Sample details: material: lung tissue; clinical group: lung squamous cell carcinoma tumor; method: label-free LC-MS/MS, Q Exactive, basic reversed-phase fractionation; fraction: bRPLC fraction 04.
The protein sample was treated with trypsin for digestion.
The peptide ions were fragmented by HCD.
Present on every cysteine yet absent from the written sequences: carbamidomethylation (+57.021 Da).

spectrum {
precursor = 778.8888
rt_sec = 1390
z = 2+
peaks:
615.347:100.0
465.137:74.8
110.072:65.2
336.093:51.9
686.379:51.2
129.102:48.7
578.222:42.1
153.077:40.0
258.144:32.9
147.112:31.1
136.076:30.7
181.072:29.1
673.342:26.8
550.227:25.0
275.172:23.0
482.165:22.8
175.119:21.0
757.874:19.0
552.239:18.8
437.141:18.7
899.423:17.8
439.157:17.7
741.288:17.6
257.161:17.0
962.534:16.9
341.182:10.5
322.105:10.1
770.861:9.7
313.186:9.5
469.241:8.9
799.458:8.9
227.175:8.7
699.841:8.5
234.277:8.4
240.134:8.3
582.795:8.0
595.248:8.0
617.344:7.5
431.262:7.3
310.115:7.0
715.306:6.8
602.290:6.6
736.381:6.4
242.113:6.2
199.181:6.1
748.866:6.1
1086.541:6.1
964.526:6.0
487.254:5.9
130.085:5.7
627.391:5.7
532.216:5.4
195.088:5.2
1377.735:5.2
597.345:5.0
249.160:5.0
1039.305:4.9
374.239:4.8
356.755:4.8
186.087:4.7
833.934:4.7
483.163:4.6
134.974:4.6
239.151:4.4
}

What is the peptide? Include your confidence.
(carb)-HGDEIYIAPSGVQK
Conf.: confident, 99%
Could also be: n/a

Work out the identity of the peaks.
y6 615.347, immonium H 110.072, y7 686.379, y1-H2O 129.102, a1 153.077, y2-NH3 258.144, y1 147.112, immonium Y 136.076, b1 181.072, y2 275.172, b4 482.165, y2-H2O 257.161, y9 962.534, int PSGV 341.182, int PSGVQ 469.241, y8 799.458, b5 595.248, y4 431.262, int PSG 242.113, y1-NH3 130.085, y6-H2O 597.345, y3 374.239

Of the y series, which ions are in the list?
y1, y2, y3, y4, y6, y7, y8 and y9.